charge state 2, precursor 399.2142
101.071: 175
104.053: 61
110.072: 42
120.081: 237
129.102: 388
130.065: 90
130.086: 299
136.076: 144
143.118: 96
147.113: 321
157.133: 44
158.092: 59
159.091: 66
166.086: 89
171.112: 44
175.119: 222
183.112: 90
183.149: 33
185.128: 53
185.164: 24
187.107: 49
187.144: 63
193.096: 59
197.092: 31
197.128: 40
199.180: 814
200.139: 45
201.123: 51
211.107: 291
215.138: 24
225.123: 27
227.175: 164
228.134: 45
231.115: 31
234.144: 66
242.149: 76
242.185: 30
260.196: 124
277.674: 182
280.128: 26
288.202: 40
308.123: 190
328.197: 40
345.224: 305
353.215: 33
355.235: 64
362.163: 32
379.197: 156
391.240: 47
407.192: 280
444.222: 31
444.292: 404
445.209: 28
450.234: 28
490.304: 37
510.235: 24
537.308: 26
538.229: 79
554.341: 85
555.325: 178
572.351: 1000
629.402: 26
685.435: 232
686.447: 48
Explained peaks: 147.113 y(1), 260.196 y(2), 391.240 y(3), 490.304 y(4), 308.123 b(3), 407.192 b(4), 538.229 b(5), 129.102 y(1)-H2O, 130.086 y(1)-NH3, 242.185 y(2)-H2O, 193.096 a(2), 280.128 a(3), 379.197 a(4), 510.235 a(5), 104.053 Imm-M, 136.076 Imm-Y
Assignment: GYSVMLK
Confidence: very likely, 90%
Modified residues: none
Calculated mass: 796.4153 Da
Intensity explained: 28%
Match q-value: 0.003
Observed mass: 796.414 Da
Order not fixed by the main ion series: G1-S3

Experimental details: Species: Arabidopsis thaliana. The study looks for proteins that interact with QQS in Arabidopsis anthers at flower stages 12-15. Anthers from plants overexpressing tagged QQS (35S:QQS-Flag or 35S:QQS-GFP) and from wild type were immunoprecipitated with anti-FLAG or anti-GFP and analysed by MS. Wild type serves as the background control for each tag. Sample conditions: material: anthers; time: flower stage 12-15; genotype: QQS overexpression (35S:QQS-GFP); extract: anti-GFP immunoprecipitation. Digest: trypsin. Instrument = LTQ; fragmentation = HCD.